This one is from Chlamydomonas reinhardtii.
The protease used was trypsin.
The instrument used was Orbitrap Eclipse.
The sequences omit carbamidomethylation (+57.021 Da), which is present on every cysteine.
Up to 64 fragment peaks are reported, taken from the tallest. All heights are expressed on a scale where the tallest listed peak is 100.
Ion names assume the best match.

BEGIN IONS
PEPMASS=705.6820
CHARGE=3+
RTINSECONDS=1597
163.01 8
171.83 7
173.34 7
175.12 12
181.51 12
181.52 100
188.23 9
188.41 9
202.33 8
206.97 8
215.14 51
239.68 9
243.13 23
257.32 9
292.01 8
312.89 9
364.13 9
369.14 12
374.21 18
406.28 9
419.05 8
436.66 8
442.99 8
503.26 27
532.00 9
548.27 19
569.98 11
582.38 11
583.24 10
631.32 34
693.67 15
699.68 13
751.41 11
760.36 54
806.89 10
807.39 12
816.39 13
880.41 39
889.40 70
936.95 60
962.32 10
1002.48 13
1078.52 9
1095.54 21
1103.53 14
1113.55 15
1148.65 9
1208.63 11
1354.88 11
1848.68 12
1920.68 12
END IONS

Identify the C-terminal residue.
Arginine, written R.

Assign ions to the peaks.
[(175.12, "y1"), (215.14, "a2"), (243.13, "b2"), (374.21, "y3"), (503.26, "y4"), (548.27, "b9-H2O^2"), (631.32, "y5"), (699.68, "precursor-H2O^3"), (751.41, "b6-H2O"), (760.36, "y6"), (806.89, "b13^2"), (807.39, "y13-NH3^2"), (880.41, "y14^2"), (889.40, "y7"), (936.95, "y15^2"), (1002.48, "y8"), (1095.54, "b9-H2O"), (1103.53, "y9"), (1113.55, "b9"), (1208.63, "b10-H2O")]

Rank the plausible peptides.
1) ELLEQRQDTLEEQEQAR (99%)

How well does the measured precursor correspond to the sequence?
The calculated value is m/z 705.6819, and the resulting error is +0.1 ppm.

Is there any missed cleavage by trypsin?
The count is 1, after R6.